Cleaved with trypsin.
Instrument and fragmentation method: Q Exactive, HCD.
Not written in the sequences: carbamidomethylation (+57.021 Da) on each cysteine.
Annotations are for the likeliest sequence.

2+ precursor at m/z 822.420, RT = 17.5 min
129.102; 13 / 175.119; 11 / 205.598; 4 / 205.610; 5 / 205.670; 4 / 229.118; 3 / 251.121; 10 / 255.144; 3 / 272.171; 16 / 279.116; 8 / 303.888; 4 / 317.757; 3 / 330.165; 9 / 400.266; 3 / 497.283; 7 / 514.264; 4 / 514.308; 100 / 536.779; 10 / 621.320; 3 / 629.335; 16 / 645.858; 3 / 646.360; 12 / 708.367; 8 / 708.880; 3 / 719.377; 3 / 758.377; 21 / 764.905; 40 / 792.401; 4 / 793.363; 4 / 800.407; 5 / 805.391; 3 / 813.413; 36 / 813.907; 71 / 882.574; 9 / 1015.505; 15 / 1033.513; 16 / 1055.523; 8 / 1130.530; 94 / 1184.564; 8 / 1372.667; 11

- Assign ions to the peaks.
  175.12 (y1+ +R) | 272.17 (y2+ +P) | 400.27 (y3+ +K) | 514.31 (y4+ +N) | 629.34 (y5+ +N(+0.98)) | 758.38 (y6+ +E) | 536.78 (y9++ +ASR) | 708.37 (y12++ +TLE) | 764.91 (y13++ +I) | 229.12 (b2+ +DI) | 330.17 (b3+ +T) | 1015.51 (b9+) | 1130.53 (b10+ +N(+0.98)) | 1372.67 (b12+ +NK) | 255.14 (y2-NH3+) | 497.28 (y4-NH3+) | 1055.52 (y9-NH3+) | 1184.56 (y10-NH3+) | 813.41 (prec-H2O++) | 813.91 (prec-NH3++)

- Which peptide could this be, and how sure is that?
  #1 DITLEASREN(+0.98)NKPR: firm

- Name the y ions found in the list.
  y1, y2, y3, y4, y5, y6, y9, y12 and y13.

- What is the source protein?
  Serine/threonine-protein phosphatase 2A 55 kDa regulatory subunit B alpha isoform (PPP2R2A, P63151), residues 376 to 389.

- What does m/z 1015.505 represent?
  m/z 1015.505 is identified as b9+, representing the first 9 residues (DITLEASRE), charge 1+.

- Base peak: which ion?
  The ion observed at m/z 514.308 is y4+. It represents the last 4 residues (NKPR), charge 1+.